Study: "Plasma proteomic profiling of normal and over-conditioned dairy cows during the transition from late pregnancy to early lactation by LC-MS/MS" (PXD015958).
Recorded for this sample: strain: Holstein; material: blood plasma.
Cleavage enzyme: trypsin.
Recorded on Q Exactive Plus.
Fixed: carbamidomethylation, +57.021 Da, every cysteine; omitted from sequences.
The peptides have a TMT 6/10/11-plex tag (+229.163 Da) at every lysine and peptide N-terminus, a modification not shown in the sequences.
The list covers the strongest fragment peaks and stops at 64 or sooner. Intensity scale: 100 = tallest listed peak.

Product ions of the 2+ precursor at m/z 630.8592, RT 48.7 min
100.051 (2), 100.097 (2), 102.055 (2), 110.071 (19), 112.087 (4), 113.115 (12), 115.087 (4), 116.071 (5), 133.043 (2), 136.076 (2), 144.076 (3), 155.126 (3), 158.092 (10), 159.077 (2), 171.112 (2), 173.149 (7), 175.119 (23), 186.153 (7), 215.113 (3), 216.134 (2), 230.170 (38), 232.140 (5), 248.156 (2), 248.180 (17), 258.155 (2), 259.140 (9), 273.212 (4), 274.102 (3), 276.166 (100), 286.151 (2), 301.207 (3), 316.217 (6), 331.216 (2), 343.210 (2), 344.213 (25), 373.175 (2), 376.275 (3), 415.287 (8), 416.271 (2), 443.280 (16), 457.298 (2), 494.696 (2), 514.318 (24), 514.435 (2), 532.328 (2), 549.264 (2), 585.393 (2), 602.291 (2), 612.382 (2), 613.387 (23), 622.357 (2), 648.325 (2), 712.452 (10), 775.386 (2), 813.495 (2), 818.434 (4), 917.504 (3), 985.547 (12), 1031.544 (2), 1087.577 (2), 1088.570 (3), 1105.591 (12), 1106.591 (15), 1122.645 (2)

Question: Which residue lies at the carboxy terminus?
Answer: Arginine (R).

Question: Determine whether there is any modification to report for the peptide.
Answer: None to report.

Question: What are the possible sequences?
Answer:
- NVAVVTGDTR (prob. 99%)

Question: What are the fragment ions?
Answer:
  112.087 R-17 immonium
  158.092 y1-17
  159.077 internal TG
  171.112 internal VA
  175.119 y1
  230.170 tag ion
  258.155 y2-18
  259.140 y2-17
  274.102 internal TGD
  276.166 y2
  316.217 a1
  344.213 b1
  415.287 a2
  443.280 b2
  514.318 b3
  549.264 y5
  585.393 a4
  613.387 b4
  648.325 y6
  712.452 b5
  813.495 b6
  818.434 y8
  917.504 y9
  985.547 b8